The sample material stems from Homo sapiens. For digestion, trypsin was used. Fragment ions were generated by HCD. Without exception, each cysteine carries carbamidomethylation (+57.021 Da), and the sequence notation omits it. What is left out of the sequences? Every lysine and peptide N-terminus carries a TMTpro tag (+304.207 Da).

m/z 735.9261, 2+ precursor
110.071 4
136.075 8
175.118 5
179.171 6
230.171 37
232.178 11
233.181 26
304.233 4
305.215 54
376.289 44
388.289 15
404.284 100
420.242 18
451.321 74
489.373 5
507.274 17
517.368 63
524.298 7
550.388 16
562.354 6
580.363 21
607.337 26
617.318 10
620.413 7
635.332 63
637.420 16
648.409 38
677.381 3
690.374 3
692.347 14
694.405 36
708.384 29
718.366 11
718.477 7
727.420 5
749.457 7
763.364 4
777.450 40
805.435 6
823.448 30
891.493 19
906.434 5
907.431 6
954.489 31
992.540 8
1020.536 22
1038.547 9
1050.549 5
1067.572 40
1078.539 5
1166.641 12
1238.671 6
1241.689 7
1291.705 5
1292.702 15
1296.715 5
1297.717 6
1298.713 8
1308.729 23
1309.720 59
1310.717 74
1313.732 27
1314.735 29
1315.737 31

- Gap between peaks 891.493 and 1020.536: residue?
  The gap is 129.043, which matches glutamate (E), residue mass 129.043.

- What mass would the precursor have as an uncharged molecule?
  (m/z − 1.00728) × 2 = 1469.838 Da.

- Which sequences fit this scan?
  #1 VLMENEK (confidence 99%)

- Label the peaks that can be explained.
  451.32 y1, 580.36 y2, 694.41 y3, 823.45 y4, 954.49 y5, 1067.57 y6, 404.28 b1, 517.37 b2, 648.41 b3, 777.45 b4, 891.49 b5, 1020.54 b6, 562.35 y2-H2O, 677.38 y3-NH3, 805.44 y4-H2O, 1050.55 y6-NH3, 376.29 a1, 489.37 a2, 620.41 a3, 749.46 a4, 992.54 a6, 727.42 prec-NH3^2, 305.22 cleaved tag

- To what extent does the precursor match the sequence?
  Calculation gives m/z 735.9277, hence an error of -2.2 ppm.